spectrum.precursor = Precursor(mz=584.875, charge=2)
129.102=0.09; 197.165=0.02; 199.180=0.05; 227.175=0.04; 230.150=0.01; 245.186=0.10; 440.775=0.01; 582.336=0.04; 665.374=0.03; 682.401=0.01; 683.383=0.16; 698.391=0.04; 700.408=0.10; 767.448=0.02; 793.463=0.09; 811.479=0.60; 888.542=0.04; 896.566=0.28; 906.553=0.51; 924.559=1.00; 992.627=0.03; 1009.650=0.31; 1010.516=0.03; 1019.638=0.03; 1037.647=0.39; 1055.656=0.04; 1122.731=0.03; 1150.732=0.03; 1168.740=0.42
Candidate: LPRSGATKIIL
Reliability: confident
Alternatives: none
Modifications: none | Calculated monoisotopic mass: 1167.7339 Da | Intensity explained: 89% | Protein's organism: Homo sapiens | Residues the ladder does not order: P2-A6
Peak labels: 227.175 (y2-H2O); 230.150 (int(TK)); 245.186 (y2); 582.336 (b6); 665.374 (b7-H2O); 683.383 (b7); 793.463 (b8-H2O); 811.479 (b8); 896.566 (a9); 906.553 (b9-H2O); 924.559 (b9); 1009.650 (a10); 1019.638 (b10-H2O); 1037.647 (b10); 1055.656 (y10); 1168.740 (p)

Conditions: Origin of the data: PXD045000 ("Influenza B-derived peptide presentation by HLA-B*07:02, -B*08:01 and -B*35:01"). The specimen is from Homo sapiens. The sample: strain: C1R.B*07:02; material: B-lymphoblastoid cells; genotype: transfected with HLA-B*07:02; treatment: uninfected; extract: HLA class I peptides immunopurified with W6/32 antibody; fraction: pool 9. Undigested sample; no protease applied. The mass spectrometer was Q Exactive.